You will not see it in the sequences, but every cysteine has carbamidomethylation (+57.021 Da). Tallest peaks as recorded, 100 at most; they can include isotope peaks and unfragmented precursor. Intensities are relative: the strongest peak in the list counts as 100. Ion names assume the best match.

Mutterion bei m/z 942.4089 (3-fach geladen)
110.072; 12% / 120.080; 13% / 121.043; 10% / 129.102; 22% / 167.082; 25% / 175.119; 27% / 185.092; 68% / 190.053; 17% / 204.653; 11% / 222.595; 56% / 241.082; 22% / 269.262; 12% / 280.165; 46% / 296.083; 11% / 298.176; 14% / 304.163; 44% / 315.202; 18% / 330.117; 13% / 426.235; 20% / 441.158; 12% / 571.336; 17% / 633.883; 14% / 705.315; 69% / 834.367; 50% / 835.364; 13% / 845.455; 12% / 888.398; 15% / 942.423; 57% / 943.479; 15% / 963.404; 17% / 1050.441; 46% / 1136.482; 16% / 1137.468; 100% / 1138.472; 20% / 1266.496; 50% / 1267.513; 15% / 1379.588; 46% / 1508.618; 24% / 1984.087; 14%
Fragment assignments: 175.119 [y_1 +R]; 304.163 [y_2 +E]; 705.315 [y_7]; 834.367 [y_8 +E]; 963.404 [y_9 +E]; 1050.441 [y_10 +S]; 1137.468 [y_11 +S]; 1266.496 [y_12 +E]; 1379.588 [y_13 +L]; 1508.618 [y_14 +E]; 185.092 [b_2 +PS]; 298.176 [b_3 +L]; 426.235 [b_4 +Q]; 888.398 [b_16(2+)]; 167.082 [b_2-H2O]; 280.165 [b_3-H2O]; 835.364 [y_8 isotope]; 1138.472 [y_11 isotope]
Sequence: PSLQESMDGDEKELESSEEGGSAEER
Probability: 90%
Other candidates: -
Mods: none; Molecular formula: C111H177N31O53S; Precursor mass error: +7.8 ppm; Backbone bonds with an ion: 13 of 25; Taxon: Homo sapiens; Residues the ladder does not order: P1-S2, E5-K12, G20-E24

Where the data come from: Organism of origin: Homo sapiens. The peptide ions were fragmented by HCD.